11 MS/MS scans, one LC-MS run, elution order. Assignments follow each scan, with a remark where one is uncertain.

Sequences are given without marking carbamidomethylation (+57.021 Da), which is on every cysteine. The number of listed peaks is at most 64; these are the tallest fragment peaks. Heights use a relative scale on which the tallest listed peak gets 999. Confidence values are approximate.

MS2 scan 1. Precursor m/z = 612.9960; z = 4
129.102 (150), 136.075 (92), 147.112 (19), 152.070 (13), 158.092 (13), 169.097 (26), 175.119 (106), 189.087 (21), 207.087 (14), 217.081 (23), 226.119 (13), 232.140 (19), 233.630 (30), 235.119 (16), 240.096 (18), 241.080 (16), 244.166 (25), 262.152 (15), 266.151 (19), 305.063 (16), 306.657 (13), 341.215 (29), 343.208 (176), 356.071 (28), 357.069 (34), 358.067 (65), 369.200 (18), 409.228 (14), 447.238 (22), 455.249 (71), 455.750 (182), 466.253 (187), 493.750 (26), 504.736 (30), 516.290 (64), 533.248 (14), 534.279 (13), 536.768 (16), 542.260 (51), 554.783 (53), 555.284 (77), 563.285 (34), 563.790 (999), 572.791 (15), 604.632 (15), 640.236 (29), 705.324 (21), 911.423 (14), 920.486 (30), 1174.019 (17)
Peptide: KGS(ph)ATDYQESM(ox)DTDKDDPHGR - 70% / KGSAT(ph)DYQESM(ox)DTDKDDPHGR - 20%
Ions assigned (best match):
m/z 136.075: imm(Y)
m/z 158.092: y1-NH3
m/z 169.097: b2-NH3
m/z 175.119: y1
m/z 232.140: y2
m/z 233.630: y4²⁺
m/z 369.200: y3
m/z 466.253: y4
m/z 542.260: b6-H3PO4
m/z 640.236: b6
m/z 705.324: b7-H3PO4

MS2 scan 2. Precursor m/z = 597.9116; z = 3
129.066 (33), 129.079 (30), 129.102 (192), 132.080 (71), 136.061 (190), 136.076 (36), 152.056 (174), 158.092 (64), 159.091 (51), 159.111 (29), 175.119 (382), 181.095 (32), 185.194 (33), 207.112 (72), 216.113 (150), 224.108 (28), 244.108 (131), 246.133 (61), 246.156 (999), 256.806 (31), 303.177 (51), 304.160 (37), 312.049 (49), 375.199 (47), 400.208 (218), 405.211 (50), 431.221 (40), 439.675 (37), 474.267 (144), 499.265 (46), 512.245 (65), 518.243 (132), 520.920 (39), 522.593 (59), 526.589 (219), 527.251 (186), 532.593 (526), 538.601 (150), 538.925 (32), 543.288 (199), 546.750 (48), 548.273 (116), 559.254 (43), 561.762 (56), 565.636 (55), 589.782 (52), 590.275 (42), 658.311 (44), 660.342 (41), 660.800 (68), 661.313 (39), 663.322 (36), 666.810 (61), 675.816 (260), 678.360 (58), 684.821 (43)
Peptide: GWRPSS(ph)REDS(ph)VEAR - 50% / GWRPS(ph)SREDS(ph)VEAR - 50%
Ions assigned (best match):
m/z 158.092: y1-NH3
m/z 159.091: imm(W)
m/z 175.119: y1
m/z 216.113: a2
m/z 244.108: b2
m/z 246.156: y2
m/z 375.199: y3
m/z 400.208: b3
m/z 405.211: b7-H3PO4²⁺
m/z 474.267: y4
m/z 527.251: b9-H3PO4²⁺
m/z 543.288: y5-H3PO4
m/z 658.311: y6-H3PO4

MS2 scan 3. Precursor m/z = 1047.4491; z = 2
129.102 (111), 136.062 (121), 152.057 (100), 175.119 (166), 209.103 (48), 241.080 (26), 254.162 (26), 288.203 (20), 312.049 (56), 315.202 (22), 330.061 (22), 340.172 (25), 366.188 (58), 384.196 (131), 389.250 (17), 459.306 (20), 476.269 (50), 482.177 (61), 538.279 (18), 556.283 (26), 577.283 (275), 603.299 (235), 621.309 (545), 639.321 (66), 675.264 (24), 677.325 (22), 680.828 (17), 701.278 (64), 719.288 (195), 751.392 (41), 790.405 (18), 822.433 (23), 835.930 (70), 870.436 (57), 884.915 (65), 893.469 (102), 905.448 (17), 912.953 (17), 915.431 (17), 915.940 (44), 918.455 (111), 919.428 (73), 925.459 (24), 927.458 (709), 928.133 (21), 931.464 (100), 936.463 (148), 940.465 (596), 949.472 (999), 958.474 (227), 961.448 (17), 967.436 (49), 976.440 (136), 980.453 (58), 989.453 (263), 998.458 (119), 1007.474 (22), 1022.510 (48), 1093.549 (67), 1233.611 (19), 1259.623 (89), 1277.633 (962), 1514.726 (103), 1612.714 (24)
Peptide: GTS(ph)RPGT(ph)PSAEAASTSSTLR - 95%
Chemical formula: C77H134N26O38P2
Monoisotopic mass: 2092.8828 Da
Ions assigned:
m/z 175.119: y1
m/z 288.203: y2
m/z 384.196: b4-H3PO4
m/z 389.250: y3
m/z 482.177: b4
m/z 639.321: y13²⁺
m/z 719.288: b7-H3PO4
m/z 751.392: y7
m/z 822.433: y8
m/z 835.930: y17-H3PO4²⁺
m/z 884.915: y17²⁺
m/z 893.469: y9
m/z 919.428: y18-H3PO4²⁺
m/z 998.458: prec-H3PO4²⁺
m/z 1022.510: y10
m/z 1093.549: y11
m/z 1259.623: y13-H2O
m/z 1277.633: y13
m/z 1612.714: y16

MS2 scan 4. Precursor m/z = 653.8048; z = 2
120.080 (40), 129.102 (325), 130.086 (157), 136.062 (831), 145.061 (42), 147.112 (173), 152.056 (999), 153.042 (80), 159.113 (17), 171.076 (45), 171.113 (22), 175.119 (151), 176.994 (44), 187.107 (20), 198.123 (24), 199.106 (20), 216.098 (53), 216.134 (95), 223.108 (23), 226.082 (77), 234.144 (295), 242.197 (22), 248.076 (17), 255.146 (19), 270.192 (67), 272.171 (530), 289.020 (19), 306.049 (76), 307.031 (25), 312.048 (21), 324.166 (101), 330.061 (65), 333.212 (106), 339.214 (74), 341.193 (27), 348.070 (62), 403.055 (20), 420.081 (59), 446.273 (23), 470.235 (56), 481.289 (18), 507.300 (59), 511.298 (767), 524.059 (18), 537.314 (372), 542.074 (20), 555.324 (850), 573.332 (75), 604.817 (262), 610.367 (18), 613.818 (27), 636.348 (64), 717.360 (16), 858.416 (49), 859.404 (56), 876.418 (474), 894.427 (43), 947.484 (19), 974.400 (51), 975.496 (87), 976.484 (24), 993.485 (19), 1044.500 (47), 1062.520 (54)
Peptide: RIS(ph)FSTSDVSK - 45% / RISFS(ph)TSDVSK - 25% / RISFSTS(ph)DVSK - 15% / RISFST(ph)SDVSK - 5%
Ions assigned (best match):
m/z 120.080: imm(F)
m/z 129.102: y1-H2O
m/z 130.086: y1-NH3
m/z 147.112: y1
m/z 216.134: y2-H2O
m/z 234.144: y2
m/z 242.197: a2
m/z 270.192: b2
m/z 333.212: y3
m/z 339.214: b3-H3PO4
m/z 604.817: prec-H3PO4²⁺
m/z 876.418: b8-H3PO4
m/z 974.400: b8
m/z 975.496: b9-H3PO4
m/z 1062.520: b10-H3PO4

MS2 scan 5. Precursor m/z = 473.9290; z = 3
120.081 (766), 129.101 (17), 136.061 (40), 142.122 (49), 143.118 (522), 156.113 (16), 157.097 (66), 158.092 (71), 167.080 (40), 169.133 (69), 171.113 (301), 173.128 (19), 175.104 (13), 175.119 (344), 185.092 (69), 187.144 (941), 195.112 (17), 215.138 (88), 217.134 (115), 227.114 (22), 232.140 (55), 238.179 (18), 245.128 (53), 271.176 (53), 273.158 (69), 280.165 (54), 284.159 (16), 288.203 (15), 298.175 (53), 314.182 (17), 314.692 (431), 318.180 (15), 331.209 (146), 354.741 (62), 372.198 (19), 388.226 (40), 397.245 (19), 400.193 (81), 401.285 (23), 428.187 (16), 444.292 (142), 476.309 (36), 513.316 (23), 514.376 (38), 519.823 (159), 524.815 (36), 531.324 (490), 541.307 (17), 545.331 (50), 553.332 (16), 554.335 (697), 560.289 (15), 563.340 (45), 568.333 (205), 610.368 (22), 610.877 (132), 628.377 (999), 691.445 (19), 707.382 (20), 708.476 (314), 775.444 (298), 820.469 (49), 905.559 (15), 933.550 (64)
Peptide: TLS(ph)SSRPPLLLR - 99%
Chemical formula: C59H107N18O20P
Monoisotopic mass: 1418.7647 Da
Ions assigned:
m/z 158.092: y1-NH3
m/z 175.119: y1
m/z 187.144: a2
m/z 215.138: b2
m/z 271.176: y2-NH3
m/z 284.159: b3-H3PO4
m/z 288.203: y2
m/z 354.741: y6²⁺
m/z 401.285: y3
m/z 476.309: y8²⁺
m/z 514.376: y4
m/z 519.823: y9²⁺
m/z 554.335: y10-H3PO4²⁺
m/z 610.877: y11-H3PO4²⁺
m/z 691.445: y6-NH3
m/z 708.476: y6

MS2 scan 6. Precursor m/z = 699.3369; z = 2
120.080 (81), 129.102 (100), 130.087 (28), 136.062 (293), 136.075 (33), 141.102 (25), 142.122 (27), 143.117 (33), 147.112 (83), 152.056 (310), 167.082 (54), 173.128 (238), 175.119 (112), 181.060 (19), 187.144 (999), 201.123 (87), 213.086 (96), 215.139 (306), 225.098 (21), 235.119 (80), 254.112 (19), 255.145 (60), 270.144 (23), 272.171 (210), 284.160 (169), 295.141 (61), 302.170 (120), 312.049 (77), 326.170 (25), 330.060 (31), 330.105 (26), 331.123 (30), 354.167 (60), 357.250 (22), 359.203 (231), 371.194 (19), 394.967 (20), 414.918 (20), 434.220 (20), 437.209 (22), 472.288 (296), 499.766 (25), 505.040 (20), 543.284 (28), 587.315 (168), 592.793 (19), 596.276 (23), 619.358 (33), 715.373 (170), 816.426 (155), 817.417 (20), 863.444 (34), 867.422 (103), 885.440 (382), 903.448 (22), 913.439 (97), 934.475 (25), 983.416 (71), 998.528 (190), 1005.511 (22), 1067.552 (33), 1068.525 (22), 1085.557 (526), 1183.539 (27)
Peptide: TLSIS(ph)TQDLSPR - 99%
Chemical formula: C55H97N16O24P
Monoisotopic mass: 1396.6599 Da
Ions assigned:
m/z 173.128: int LS-CO
m/z 175.119: y1
m/z 187.144: a2
m/z 201.123: int LS
m/z 215.139: b2
m/z 255.145: y2-NH3
m/z 272.171: y2
m/z 284.160: b3-H2O
m/z 302.170: b3
m/z 359.203: y3
m/z 472.288: y4
m/z 499.766: y9-H3PO4²⁺
m/z 543.284: y10-H3PO4²⁺
m/z 587.315: y5
m/z 715.373: y6
m/z 816.426: y7
m/z 885.440: y8-H3PO4
m/z 983.416: y8
m/z 998.528: y9-H3PO4
m/z 1085.557: y10-H3PO4
m/z 1183.539: y10

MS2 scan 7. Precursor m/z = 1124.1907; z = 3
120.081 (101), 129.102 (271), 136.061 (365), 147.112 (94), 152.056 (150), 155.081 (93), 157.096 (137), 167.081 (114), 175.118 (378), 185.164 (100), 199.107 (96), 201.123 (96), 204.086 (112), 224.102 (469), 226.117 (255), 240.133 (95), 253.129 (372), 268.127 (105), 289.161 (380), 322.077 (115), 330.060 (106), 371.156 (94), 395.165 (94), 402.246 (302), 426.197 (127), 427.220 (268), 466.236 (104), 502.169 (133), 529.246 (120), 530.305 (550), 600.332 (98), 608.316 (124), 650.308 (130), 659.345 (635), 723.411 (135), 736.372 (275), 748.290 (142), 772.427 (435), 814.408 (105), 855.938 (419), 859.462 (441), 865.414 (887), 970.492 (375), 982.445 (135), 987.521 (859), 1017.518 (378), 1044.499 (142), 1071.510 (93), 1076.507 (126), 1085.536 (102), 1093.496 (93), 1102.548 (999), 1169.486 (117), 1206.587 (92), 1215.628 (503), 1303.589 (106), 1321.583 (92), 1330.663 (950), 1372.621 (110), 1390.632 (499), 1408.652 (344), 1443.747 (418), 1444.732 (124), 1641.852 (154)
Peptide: VTNGVHQEPNTGSSPGS(ph)PTLDIDQSIEQLNR - 90% / VTNGVHQEPNTGSS(ph)PGSPTLDIDQSIEQLNR - 5%
Chemical formula: C136H221N42O56P
Monoisotopic mass: 3369.5474 Da
Ions assigned (best match):
m/z 129.102: int GV-CO
m/z 155.081: int PG
m/z 157.096: int GV
m/z 175.118: y1
m/z 199.107: int PT
m/z 201.123: b2
m/z 289.161: y2
m/z 322.077: int PGS(ph)
m/z 395.165: int HQE
m/z 402.246: y3
m/z 427.220: int PTLD
m/z 530.305: y4
m/z 608.316: b6
m/z 659.345: y5
m/z 736.372: b7
m/z 772.427: y6
m/z 855.938: y15-H3PO4²⁺
m/z 859.462: y7
m/z 865.414: b8
m/z 970.492: y8-NH3
m/z 987.521: y8
m/z 1076.507: b10
m/z 1102.548: y9
m/z 1215.628: y10
m/z 1303.589: b13-H2O
m/z 1330.663: y11
m/z 1390.632: b14-H2O
m/z 1408.652: b14
m/z 1443.747: y12
m/z 1641.852: y14

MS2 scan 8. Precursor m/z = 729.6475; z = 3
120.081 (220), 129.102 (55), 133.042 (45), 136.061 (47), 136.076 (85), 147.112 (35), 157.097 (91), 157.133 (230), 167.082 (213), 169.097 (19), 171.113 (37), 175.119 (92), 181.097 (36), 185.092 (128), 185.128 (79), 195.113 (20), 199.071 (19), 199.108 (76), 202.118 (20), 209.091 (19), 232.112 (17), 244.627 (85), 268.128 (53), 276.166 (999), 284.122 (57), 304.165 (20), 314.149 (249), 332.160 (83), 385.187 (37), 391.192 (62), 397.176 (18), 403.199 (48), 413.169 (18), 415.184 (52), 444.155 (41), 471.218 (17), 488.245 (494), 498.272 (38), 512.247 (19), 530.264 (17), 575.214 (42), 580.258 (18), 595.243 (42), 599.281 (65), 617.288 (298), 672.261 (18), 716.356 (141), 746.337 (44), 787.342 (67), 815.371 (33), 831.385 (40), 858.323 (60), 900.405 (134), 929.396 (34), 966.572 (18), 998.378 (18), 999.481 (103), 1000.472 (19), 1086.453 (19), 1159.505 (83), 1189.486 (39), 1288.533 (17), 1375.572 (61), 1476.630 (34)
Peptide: ALPSFPTSECVS(ph)DVEPDTR - 99%
Chemical formula: C89H140N23O37PS
Monoisotopic mass: 2185.9239 Da
Ions assigned:
m/z 120.081: imm(F)
m/z 133.042: imm(C(cam))
m/z 157.097: int PS-CO
m/z 157.133: a2
m/z 167.082: int PS-H2O
m/z 171.113: int PT-CO
m/z 175.119: y1
m/z 181.097: int PT-H2O
m/z 185.092: int PS
m/z 185.128: b2
m/z 199.108: int PT
m/z 244.627: y4²⁺
m/z 276.166: y2
m/z 314.149: int PSF-H2O
m/z 332.160: int PSF
m/z 391.192: y3
m/z 415.184: int PTSE
m/z 471.218: y4-NH3
m/z 488.245: y4
m/z 498.272: b5-H2O
m/z 530.264: int PSFPT
m/z 575.214: int PTSEC
m/z 580.258: y10-H3PO4²⁺
m/z 599.281: y5-H2O
m/z 617.288: y5
m/z 716.356: y6
m/z 787.342: y14-H3PO4²⁺
m/z 831.385: y7
m/z 900.405: y8-H3PO4
m/z 998.378: y8
m/z 999.481: y9-H3PO4
m/z 1159.505: y10-H3PO4
m/z 1288.533: y11-H3PO4
m/z 1375.572: y12-H3PO4
m/z 1476.630: y13-H3PO4

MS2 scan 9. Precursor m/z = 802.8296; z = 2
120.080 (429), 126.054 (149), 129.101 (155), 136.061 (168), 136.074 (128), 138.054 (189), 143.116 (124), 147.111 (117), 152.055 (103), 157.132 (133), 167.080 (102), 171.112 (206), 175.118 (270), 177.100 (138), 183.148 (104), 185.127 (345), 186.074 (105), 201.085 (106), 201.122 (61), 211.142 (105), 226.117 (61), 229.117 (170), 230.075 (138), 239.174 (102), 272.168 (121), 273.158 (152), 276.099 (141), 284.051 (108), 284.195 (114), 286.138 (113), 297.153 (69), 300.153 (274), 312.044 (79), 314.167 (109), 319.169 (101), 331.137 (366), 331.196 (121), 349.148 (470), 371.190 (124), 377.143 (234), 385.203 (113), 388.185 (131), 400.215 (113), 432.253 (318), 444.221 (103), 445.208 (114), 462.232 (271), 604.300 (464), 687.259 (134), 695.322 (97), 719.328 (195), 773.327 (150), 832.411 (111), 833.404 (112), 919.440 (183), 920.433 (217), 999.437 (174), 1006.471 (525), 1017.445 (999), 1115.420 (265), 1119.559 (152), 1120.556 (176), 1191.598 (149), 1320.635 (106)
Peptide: IGDGFPFDEES(ph)PSK - 98%
Chemical formula: C68H98N15O28P
Monoisotopic mass: 1603.6443 Da
Ions assigned:
m/z 120.080: imm(F)
m/z 129.101: y1-H2O
m/z 143.116: a2
m/z 147.111: y1
m/z 171.112: b2
m/z 230.075: int GDG
m/z 286.138: b3
m/z 314.167: y3-NH3
m/z 331.196: y3
m/z 377.143: int GDGF
m/z 400.215: y4-H3PO4
m/z 773.327: y7-H3PO4
m/z 1017.445: y9-H3PO4
m/z 1115.420: y9
Probably co-isolated: LAVEALSSLDGDLSGR/2 at m/z 801.92, with y1 175.118, b2 185.127, b3 284.195, y3 319.169, y4 432.253, y6 604.300, y7 719.328, y8 832.411, y9 919.440, y10 1006.471, y11 1119.559

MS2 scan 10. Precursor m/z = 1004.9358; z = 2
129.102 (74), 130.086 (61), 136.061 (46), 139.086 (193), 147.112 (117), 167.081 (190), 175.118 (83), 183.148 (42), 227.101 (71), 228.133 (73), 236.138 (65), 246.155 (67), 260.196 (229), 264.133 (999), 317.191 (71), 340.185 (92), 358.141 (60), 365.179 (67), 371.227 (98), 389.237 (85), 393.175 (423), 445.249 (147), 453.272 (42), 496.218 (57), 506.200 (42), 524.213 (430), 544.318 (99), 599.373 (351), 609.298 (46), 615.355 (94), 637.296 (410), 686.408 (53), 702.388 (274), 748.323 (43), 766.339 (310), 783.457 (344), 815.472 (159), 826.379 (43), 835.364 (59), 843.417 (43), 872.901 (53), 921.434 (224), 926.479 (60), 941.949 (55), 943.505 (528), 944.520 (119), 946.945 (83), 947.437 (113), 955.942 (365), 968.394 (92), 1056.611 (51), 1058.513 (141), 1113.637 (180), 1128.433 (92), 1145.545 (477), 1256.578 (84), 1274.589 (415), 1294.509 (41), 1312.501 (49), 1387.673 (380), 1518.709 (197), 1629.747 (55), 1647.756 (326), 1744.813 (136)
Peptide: S(ph)PPEMLESDCPSPLELK - 99%
Chemical formula: C82H134N19O33PS2
Monoisotopic mass: 2007.8570 Da
Ions assigned:
m/z 129.102: y1-H2O
m/z 130.086: y1-NH3
m/z 147.112: y1
m/z 167.081: b2-H3PO4
m/z 227.101: int PE
m/z 260.196: y2
m/z 264.133: b3-H3PO4
m/z 340.185: int PLE
m/z 358.141: int PEM
m/z 371.227: y3-H2O
m/z 389.237: y3
m/z 393.175: b4-H3PO4
m/z 453.272: int PLEL
m/z 524.213: b5-H3PO4
m/z 599.373: y5
m/z 637.296: b6-H3PO4
m/z 686.408: y6
m/z 766.339: b7-H3PO4
m/z 783.457: y7
m/z 872.901: y15²⁺
m/z 921.434: y16²⁺
m/z 955.942: prec-H3PO4²⁺
m/z 968.394: b9-H3PO4
m/z 1058.513: y9
m/z 1128.433: b10-H3PO4
m/z 1145.545: y10
m/z 1256.578: y11-H2O
m/z 1274.589: y11
m/z 1387.673: y12
m/z 1518.709: y13
m/z 1629.747: y14-H2O
m/z 1647.756: y14
m/z 1744.813: y15

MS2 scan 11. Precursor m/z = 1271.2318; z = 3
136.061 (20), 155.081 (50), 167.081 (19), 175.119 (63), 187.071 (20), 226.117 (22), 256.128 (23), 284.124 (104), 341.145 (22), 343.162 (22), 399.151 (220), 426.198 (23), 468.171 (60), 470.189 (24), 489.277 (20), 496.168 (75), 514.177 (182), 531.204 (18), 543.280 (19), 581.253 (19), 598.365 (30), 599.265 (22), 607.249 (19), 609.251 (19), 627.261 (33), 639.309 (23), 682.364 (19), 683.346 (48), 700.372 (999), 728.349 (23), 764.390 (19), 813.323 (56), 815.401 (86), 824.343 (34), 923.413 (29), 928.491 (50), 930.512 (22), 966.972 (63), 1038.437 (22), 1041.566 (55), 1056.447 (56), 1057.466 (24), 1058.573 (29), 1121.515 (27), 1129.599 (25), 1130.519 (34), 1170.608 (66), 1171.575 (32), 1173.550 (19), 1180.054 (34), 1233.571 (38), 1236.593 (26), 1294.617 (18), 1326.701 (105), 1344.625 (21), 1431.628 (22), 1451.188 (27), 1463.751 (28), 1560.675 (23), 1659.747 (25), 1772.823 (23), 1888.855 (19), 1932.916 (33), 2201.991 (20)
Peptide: ADPGEDDLGGTVDIVES(ph)EPENEHGVELLDPNNSIR - 98%
Chemical formula: C155H244N43O67P
Monoisotopic mass: 3810.6745 Da
Ions assigned:
m/z 155.081: int PG
m/z 175.119: y1
m/z 187.071: b2
m/z 256.128: a3
m/z 284.124: b3
m/z 341.145: b4
m/z 343.162: int DLGG
m/z 399.151: int DPGE
m/z 470.189: b5
m/z 489.277: y4
m/z 514.177: int PGEDD
m/z 607.249: int PENEH
m/z 627.261: int PGEDDL
m/z 682.364: y6-H2O
m/z 683.346: y6-NH3
m/z 700.372: y6
m/z 813.323: b8
m/z 815.401: y7
m/z 928.491: y8
m/z 966.972: y17²⁺
m/z 1041.566: y9
m/z 1130.519: y20-H3PO4²⁺
m/z 1170.608: y10
m/z 1180.054: y21-H3PO4²⁺
m/z 1236.593: y22-H3PO4²⁺
m/z 1326.701: y12
m/z 1451.188: y27-H3PO4²⁺
m/z 1463.751: y13

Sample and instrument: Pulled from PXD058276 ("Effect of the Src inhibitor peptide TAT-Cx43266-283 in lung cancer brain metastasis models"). Derived from Mus musculus. Sample details: extract: phosphopeptides (titanium dioxide enrichment). Proteins were cut into peptides with trypsin. MS/MS acquired on Q Exactive.